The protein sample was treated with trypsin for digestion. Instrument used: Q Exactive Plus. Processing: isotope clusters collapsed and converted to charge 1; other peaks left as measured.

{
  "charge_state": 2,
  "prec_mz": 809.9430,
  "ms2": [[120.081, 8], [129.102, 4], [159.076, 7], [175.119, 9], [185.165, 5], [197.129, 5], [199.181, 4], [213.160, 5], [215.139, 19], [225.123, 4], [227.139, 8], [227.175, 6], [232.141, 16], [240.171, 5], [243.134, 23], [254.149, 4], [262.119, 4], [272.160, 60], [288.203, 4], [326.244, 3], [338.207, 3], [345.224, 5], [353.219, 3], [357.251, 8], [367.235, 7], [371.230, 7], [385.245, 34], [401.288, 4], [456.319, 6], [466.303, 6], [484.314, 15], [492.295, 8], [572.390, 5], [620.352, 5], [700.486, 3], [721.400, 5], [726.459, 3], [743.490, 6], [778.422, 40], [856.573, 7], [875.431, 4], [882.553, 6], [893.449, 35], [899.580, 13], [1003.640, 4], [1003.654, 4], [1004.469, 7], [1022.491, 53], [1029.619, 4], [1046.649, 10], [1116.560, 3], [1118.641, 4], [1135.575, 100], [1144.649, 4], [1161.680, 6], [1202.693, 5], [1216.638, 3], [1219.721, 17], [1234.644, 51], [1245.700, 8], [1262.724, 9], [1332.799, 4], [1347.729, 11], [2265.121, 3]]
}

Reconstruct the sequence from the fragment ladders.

The neutral mass is 1617.871 Da for the 2+ precursor at m/z 809.9430.

Reading from the C-terminal end, the y series starts at water plus a proton (19.018):
y1 175.119: +156.101 = R
y2 232.141: +57.022 = G
y3 345.224: +113.083 = L/I
y4 492.295: +147.071 = F
y5 620.352: +128.057 = Q
y6 721.400: +101.048 = T
y7 778.422: +57.022 = G
y8 893.449: +115.027 = D
y9 1022.491: +129.042 = E
y10 1135.575: +113.084 = L/I
y11 1234.644: +99.069 = V
y12 1347.729: +113.085 = L/I
Taking the last y ion from MH+ leaves 271.15 = a gap that this step does not resolve

b ladder (N-terminus first), start = proton (1.007):
b2 159.076: +158.069 = tentatively A + S, or G + T, order unknown
b3 272.160: +113.084 = L/I
b4 385.245: +113.085 = L/I
b5 484.314: +99.069 = V

Putting the steps together: (158.069 Da)LLVLEDGTQFLGR. This is not a full sequence. Leu and Ile weigh the same, so both are written L.

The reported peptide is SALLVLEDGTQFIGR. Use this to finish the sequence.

Gap 158.069 -> SA (158.069)
Its calculated mass is 1617.873 Da, and the precursor gives 1617.871.

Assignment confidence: 0.99
Matched peaks:
120.081 immonium F
159.076 b_2
175.119 y_1
185.165 int(LV-CO)
199.181 int(LL-CO)
213.160 int(LV)
215.139 int(LE-CO)
225.123 int(LE-H2O)
227.175 int(LL)
232.141 y_2
243.134 int(LE)
254.149 b_3-H2O
272.160 b_3
326.244 int(LLV)
345.224 y_3
357.251 a_4
367.235 b_4-H2O
385.245 b_4
456.319 a_5
466.303 b_5-H2O
484.314 b_5
492.295 y_4
620.352 y_5
721.400 y_6
778.422 y_7
875.431 y_8-H2O
893.449 y_8
1022.491 y_9
1135.575 y_10
1216.638 y_11-H2O
1234.644 y_11
1347.729 y_12